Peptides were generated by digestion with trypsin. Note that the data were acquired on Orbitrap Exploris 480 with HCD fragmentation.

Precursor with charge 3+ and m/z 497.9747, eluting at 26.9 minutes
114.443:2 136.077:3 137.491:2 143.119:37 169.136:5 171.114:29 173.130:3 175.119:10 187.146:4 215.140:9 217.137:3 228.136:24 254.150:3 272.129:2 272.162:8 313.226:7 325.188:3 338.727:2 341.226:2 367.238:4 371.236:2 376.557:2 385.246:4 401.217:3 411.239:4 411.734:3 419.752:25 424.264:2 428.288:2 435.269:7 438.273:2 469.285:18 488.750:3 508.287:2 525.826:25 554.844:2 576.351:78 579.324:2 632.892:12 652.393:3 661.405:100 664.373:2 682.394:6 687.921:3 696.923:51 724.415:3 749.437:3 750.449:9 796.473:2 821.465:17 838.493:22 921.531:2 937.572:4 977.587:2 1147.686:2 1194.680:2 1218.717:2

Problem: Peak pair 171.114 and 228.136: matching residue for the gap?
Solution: The interval measures 57.022 and matches glycine (G), residue mass 57.021.

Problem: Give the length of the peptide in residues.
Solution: 14 residues.

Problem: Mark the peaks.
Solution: 175.119 y1 +R; 401.217 y3 +PE; 838.493 y7; 419.752 y7++; 937.572 y8 +V; 469.285 y8++; 525.826 y9++ +L; 576.351 y10++ +T; 632.892 y11++ +L; 661.405 y12++ +G; 696.923 y13++ +A; 171.114 b2 +VA; 228.136 b3 +G; 724.415 y6-NH3; 821.465 y7-NH3; 411.239 y7-NH3++; 652.393 y12-H2O++; 687.921 y13-H2O++; 143.119 a2; 187.146 int. LT-CO; 215.140 int. LT; 254.150 int. GLT-H2O; 272.162 int. GLT; 385.246 int. GLTL

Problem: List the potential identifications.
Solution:
- VAGLTLVPLARPER (confidence 99%)

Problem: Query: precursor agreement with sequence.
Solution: m/z calculated: 497.9717. Resulting error: +6.0 ppm.

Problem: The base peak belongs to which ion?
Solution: m/z 661.405: y12++, the last 12 residues (GLTLVPLARPER), charge 2+.